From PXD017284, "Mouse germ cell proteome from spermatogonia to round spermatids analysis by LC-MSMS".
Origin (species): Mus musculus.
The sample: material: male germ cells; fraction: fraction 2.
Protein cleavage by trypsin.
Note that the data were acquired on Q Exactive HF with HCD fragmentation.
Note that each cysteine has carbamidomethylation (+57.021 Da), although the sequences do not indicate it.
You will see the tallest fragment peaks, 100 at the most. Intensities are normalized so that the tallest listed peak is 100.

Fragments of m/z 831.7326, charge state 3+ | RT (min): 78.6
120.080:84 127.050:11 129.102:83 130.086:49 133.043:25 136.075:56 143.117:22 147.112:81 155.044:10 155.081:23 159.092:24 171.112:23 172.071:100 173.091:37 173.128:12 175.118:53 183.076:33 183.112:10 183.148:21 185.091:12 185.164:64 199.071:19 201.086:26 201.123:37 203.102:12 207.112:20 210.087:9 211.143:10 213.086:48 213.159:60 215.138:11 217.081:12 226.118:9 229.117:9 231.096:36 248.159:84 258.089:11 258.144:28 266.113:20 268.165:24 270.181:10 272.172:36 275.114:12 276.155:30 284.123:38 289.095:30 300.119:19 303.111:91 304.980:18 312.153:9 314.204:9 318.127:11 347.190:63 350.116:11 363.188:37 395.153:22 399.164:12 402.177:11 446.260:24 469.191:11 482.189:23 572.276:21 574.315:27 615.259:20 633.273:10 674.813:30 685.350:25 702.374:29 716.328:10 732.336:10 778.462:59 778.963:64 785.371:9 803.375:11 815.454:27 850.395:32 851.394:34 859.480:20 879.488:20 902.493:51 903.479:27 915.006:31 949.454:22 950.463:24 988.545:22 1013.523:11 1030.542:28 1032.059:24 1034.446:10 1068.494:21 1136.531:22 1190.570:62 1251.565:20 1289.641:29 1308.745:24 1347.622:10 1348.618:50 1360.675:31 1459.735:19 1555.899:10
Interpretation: GNMVTESSEVVAVCQSLQQVAEK
Est. probability: 99%
Next best: none in contention
PTMs: only the fixed ones | Molecular formula: C102H173N29O39S2 | Monoisotopic mass: 2492.1887 Da | Precursor mass error: -5.1 ppm | Explained intensity: 35% | Cleavages seen: 16 of 22 | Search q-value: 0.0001 | Source protein: MMS19 nucleotide excision repair protein homolog (Mms19, Q9D071) | Taxon: Mus musculus | Precursor neutral mass: 2492.176 Da
Explained peaks:
- 129.10: y(1)-H2O
- 130.09: y(1)-NH3
- 133.04: Imm-C(cam)
- 147.11: y(1)
- 155.04: b(2)-NH3
- 172.07: b(2)
- 258.14: y(2)-H2O
- 270.18: VVA internal
- 275.11: a(3)
- 276.16: y(2)
- 300.12: TES-H2O internal
- 303.11: b(3)
- 318.13: TES internal
- 347.19: y(3)
- 402.18: b(4)
- 446.26: y(4)
- 574.32: y(5)
- 685.35: y(6)-NH3
- 702.37: y(6)
- 815.45: y(7)
- 902.49: y(8)
- 1013.52: y(9)-NH3
- 1030.54: y(9)
- 1034.45: b(10)
- 1190.57: y(10)
- 1289.64: y(11)
- 1360.68: y(12)
- 1459.74: y(13)